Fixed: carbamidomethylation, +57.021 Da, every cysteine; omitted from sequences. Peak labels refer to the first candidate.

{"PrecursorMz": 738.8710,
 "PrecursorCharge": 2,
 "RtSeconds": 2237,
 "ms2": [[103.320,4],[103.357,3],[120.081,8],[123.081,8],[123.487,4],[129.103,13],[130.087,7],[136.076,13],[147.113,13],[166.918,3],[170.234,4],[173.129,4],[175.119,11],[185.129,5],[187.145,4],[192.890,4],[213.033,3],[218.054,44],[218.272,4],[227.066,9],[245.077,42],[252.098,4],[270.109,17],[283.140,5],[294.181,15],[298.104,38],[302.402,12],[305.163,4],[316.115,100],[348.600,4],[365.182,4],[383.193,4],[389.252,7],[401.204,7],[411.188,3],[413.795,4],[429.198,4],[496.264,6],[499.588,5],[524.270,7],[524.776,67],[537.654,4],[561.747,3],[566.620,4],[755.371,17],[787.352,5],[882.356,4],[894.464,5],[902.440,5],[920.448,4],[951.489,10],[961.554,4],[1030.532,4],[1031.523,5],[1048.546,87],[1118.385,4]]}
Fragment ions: y1 (147.113), y2 (294.181), y4 (524.270), y6 (894.464), y7 (951.489), y8 (1048.546), y8²⁺ (524.776), b2 (245.077), b3 (316.115), b4 (429.198), y1-H2O (129.103), y1-NH3 (130.087), y8-H2O (1030.532), y8-NH3 (1031.523), b2-H2O (227.066), b3-H2O (298.104), b4-H2O (411.188), a4 (401.204), AL internal (185.129), PGQ internal (283.140), PGQK(gg)TE internal (755.371), imm(F) (120.081)
Suggested sequence: EDALPGQK(gg)TEFK (0.99)
Modified residues: a diglycine remnant of ubiquitin on K8
Molecular formula: C64H101N17O23
Precursor error: +1.2 ppm
Intensity explained: 68%
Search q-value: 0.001
Protein match: Basigin (BSG, P35613)
Location: 180-191
Order taken from the database: E1-D2, Q7-K8, T9-E10

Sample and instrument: The analysed material came from Homo sapiens. Sample conditions: strain: U2OS; material: cells; treatment: MG132 (proteasome inhibitor); dose: 10 µM; time: 4 h; medium: DMEM with 10% fetal bovine serum; extract: diGly (K-ε-GG) antibody enrichment; fraction: pool P1. The proteins had been digested by trypsin. These are HCD spectra acquired on Q Exactive.